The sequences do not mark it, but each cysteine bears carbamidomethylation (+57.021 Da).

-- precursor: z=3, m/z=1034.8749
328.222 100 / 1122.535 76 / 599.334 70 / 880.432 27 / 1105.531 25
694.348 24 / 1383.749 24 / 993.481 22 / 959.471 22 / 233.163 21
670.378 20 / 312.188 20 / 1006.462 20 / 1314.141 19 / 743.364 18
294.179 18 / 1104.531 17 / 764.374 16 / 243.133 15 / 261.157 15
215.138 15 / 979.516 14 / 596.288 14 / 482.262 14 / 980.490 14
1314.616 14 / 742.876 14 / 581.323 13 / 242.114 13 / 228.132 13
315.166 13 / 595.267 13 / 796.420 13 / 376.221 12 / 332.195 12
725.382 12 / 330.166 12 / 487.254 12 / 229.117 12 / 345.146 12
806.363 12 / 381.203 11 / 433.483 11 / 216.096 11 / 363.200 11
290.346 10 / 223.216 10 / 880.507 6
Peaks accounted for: LT internal at 215.138; ASG internal at 216.096; DL internal at 229.117; LE internal at 243.133; PLT-H2O internal at 294.179; PLT internal at 312.188; VASG internal at 315.166; y3 at 328.222; PSSPI internal at 482.262; y6-H2O at 581.323; y6 at 599.334; y7 at 670.378; b6 at 694.348; b8 at 880.432; b9 at 993.481; b10-H2O at 1104.531; b10-NH3 at 1105.531; b10 at 1122.535
Best candidate: QTHDLVADLEPLTSVASIVASGEVAPSSPIV (uncertain)

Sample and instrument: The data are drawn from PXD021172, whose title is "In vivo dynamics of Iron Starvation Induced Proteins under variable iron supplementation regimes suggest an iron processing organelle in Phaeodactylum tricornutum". The sample is from Phaeodactylum tricornutum. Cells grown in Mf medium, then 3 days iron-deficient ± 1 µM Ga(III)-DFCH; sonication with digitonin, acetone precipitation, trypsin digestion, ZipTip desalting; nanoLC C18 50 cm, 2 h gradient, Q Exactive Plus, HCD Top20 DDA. Sample conditions: material: cells. Digestion protease: trypsin. Spectra were acquired on Q Exactive Plus.